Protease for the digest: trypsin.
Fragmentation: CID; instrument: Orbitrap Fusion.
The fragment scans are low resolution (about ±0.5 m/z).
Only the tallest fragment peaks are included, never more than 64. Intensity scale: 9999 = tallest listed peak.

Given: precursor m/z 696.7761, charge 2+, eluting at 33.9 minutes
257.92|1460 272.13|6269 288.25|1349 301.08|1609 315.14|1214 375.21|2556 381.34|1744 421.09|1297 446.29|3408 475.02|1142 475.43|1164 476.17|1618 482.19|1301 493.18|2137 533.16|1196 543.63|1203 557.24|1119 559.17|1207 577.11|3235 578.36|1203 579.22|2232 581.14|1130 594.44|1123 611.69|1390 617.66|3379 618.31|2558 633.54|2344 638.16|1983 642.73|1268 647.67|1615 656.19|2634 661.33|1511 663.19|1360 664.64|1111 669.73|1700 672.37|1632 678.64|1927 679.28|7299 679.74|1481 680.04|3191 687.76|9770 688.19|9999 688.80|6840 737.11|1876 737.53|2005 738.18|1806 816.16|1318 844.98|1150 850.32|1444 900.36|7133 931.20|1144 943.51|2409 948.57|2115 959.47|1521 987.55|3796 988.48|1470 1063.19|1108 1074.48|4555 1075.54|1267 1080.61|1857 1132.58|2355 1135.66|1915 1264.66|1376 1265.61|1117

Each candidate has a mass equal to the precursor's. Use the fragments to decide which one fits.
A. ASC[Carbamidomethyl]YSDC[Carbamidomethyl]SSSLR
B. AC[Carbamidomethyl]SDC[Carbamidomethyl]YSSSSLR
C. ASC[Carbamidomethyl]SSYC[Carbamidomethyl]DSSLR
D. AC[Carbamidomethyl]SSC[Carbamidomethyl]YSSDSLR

C = ASC[Carbamidomethyl]SSYC[Carbamidomethyl]DSSLR. Compare the matched b and y ions: 7 for A, 8 for B, 13 for C and 9 for D.

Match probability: 0.99
Labelled peaks:
| m/z | ion |
|---|---|
| 688.19 | precursor-18^2 |
| 900.36 | y(7) |
| 1074.48 | y(9) |
| 987.55 | y(8) |
| 617.66 | y(10)^2 |
| 577.11 | y(5) |
| 656.19 | b(6) |
| 375.21 | y(3) |
| 493.18 | b(5) |
| 638.16 | b(6)-18 |
| 301.08 | b(3)-18 |
| 661.33 | y(11)^2 |
| 988.48 | y(8) iso1 |
| 288.25 | y(2) |
| 816.16 | b(7) |
| 1075.54 | y(9) iso1 |
| 931.20 | b(8) |